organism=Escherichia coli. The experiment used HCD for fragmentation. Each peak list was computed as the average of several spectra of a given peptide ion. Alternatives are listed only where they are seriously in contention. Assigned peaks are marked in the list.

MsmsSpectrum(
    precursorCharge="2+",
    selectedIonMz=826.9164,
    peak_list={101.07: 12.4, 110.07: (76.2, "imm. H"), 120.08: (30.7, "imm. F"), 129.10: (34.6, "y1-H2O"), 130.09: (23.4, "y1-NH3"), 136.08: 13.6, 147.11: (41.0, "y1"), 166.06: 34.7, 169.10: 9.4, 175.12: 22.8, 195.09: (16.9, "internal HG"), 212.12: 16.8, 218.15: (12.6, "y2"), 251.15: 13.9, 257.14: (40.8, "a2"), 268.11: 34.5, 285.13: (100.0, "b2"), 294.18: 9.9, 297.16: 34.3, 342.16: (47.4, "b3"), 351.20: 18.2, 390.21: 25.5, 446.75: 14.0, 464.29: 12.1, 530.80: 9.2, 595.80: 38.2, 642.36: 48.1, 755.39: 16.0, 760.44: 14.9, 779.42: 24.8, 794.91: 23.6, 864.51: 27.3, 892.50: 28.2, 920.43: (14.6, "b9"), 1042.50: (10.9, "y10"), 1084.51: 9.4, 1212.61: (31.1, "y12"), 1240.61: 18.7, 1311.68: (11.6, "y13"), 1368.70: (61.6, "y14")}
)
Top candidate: FHGVGLATDIVESSAK plus a sodium ion in place of a proton (+21.982 Da), site not determined
Estimated probability: 90%